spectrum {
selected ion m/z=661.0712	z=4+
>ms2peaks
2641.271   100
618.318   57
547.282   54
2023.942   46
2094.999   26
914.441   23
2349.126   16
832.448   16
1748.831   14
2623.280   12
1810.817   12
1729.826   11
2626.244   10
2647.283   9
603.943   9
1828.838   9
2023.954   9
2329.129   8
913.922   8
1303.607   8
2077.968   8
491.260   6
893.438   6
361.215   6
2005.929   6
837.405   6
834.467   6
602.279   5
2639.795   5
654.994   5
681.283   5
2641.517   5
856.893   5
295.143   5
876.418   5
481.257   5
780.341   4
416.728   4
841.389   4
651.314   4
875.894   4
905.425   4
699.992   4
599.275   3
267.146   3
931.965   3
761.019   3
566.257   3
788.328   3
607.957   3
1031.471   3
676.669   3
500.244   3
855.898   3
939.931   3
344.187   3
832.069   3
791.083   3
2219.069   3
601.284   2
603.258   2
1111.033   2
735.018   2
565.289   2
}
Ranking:
1) FFQEEVIPHHTEWEK(+86.04)AGEVSR: good
Elemental formula: C120H173N31O37
Calculated mass: 2640.2609 Da
Error: -2.0 ppm
Bond coverage: 9 of 20
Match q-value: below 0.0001
Protein match: Long-chain specific acyl-CoA dehydrogenase, mitochondrial (Acadl, P51174)
Position in protein: 67-87
Precursor neutral mass: 2640.256 Da
Order taken from the database: V6-I7, P8-E14, G17-E18, V19-R21
Peak assignments:
  361.215 y(3)
  547.282 y(5)
  618.318 y(6)
  832.448 y(7)
  416.728 y(7)^2
  1748.831 y(14)
  2219.069 y(18)
  832.069 y(20)^3
  295.143 b(2)
  681.283 b(5)
  893.438 b(7)
  603.943 b(14)^3
  2023.954 b(15)
  2094.999 b(16)
  761.019 b(18)^3
  344.187 y(3)-17
  565.289 y(9)-18^2
  2329.129 y(19)-18
  876.418 b(7)-17
  2005.929 b(15)-18
  2077.968 b(16)-17
  267.146 a(2)
  2641.271 precursor

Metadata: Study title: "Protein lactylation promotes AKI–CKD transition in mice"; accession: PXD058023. The sample was obtained from Mus musculus. Sample conditions: material: kidney. Protease for the digest: trypsin. Tandem mass spectra were obtained on timsTOF Pro. Multiply charged fragments may be listed at their singly charged m/z, since the data were charge-deconvoluted.